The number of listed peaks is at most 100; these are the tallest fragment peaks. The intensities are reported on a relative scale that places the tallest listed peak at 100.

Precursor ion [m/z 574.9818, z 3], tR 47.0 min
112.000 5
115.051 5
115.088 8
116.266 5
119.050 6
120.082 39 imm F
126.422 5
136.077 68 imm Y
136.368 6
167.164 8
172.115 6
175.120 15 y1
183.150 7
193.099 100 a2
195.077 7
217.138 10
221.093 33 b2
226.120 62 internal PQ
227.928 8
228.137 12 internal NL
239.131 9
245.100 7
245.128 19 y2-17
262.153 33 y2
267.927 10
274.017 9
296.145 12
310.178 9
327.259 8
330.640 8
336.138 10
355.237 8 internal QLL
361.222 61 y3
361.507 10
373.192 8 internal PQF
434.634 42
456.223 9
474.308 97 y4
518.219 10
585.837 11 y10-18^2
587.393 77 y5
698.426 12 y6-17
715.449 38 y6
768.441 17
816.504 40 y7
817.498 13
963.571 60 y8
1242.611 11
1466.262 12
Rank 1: GYNLSPQFTQLLVSR 0.99
Calculated mass: 1721.9101 Da
Mass error: +7.8 ppm
Matched intensity: 73%
Protein: Peflin (PEF1, Q9UBV8)
Residues: 214-228
Organism: Homo sapiens
Neutral mass: 1721.924 Da
Residues the ladder does not order: G1-Y2, N3-Q7

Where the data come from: Sample species: Homo sapiens. These are HCD spectra.